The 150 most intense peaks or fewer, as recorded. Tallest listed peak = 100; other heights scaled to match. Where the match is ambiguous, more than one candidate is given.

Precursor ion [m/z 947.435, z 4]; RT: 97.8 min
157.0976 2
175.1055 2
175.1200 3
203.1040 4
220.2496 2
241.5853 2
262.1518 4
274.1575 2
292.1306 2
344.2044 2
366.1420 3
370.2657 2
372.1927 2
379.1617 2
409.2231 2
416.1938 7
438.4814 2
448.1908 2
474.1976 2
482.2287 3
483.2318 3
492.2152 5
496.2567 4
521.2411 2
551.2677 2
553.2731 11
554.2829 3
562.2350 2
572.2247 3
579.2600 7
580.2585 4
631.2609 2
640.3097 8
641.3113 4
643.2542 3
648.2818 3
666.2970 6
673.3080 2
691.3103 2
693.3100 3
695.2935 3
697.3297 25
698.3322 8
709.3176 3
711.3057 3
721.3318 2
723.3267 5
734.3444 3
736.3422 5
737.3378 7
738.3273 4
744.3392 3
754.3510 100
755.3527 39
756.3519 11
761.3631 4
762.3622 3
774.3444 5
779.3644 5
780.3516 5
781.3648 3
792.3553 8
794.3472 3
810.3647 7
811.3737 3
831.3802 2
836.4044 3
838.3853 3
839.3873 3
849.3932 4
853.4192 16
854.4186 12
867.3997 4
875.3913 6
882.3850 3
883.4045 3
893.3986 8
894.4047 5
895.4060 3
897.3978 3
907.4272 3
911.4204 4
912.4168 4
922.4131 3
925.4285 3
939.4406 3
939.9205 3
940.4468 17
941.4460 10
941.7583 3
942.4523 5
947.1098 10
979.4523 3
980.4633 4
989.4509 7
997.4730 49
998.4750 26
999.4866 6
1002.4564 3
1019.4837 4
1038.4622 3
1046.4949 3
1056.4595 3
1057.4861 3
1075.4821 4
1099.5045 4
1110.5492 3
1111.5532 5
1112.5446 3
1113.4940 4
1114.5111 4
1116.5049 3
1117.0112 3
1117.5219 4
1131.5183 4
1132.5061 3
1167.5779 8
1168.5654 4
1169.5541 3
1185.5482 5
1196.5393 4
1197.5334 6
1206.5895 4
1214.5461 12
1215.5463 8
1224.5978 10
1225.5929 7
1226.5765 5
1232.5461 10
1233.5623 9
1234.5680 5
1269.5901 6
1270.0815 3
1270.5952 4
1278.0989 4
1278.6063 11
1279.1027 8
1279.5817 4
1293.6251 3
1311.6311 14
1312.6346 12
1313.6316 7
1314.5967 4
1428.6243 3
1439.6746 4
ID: TTSGYSGGVTYGTPGFNYSLSSYQSGGLGSVGGSGSFSR
Certainty: very high, 99%
Modified residues: none
Measured neutral mass: 3785.711 Da
Peak labels: 175.1200 -> y1 | 262.1518 -> y2 | 409.2231 -> y3 | 496.2567 -> y4 | 553.2731 -> y5 | 640.3097 -> y6 | 697.3297 -> y7 | 754.3510 -> y8 | 853.4192 -> y9 | 940.4468 -> y10 | 997.4730 -> y11 | 1110.5492 -> y12 | 1167.5779 -> y13 | 1224.5978 -> y14 | 1311.6311 -> y15 | 1439.6746 -> y16 | 1278.0989 -> y26 2+ | 203.1040 -> b2 | 711.3057 -> b8 | 810.3647 -> b9 | 911.4204 -> b10 | 1232.5461 -> b13 | 736.3422 -> y8-H2O | 836.4044 -> y9-NH3 | 979.4523 -> y11-H2O | 1206.5895 -> y14-H2O | 1293.6251 -> y15-H2O | 980.4633 -> y21-NH3 2+ | 1269.5901 -> y26-NH3 2+ | 492.2152 -> b5-H2O | 792.3553 -> b9-H2O | 893.3986 -> b10-H2O | 1056.4595 -> b11-H2O | 1113.4940 -> b12-H2O | 1214.5461 -> b13-H2O | 175.1055 -> a2 | 157.0976 -> GV internal | 292.1306 -> YQ internal | 379.1617 -> SYQ internal | 416.1938 -> PGFN internal | 579.2600 -> PGFNY internal | 580.2585 -> PGFNY internal M+1 | 641.3113 -> y6 M+1 | 698.3322 -> y7 M+1 | 755.3527 -> y8 M+1 | 756.3519 -> y8 M+2 | 811.3737 -> b9 M+1 | 854.4186 -> y9 M+1 | 894.4047 -> b10-H2O M+1 | 895.4060 -> b10-H2O M+2 | 912.4168 -> b10 M+1 | 941.4460 -> y10 M+1 | 942.4523 -> y10 M+2 | 998.4750 -> y11 M+1 | 999.4866 -> y11 M+2 | 1215.5463 -> b13-H2O M+1 | 1225.5929 -> y14 M+1 | 1270.0815 -> y26-NH3 2+ M+1 | 1278.6063 -> y26 2+ M+1 | 1279.1027 -> y26 2+ M+2 | 1312.6346 -> y15 M+1 | 1313.6316 -> y15 M+2

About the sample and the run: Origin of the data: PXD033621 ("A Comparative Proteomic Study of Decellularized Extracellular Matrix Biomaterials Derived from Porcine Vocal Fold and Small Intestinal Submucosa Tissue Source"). Material from Sus scrofa was analysed. Digestion protease: trypsin. Recorded on Orbitrap Fusion.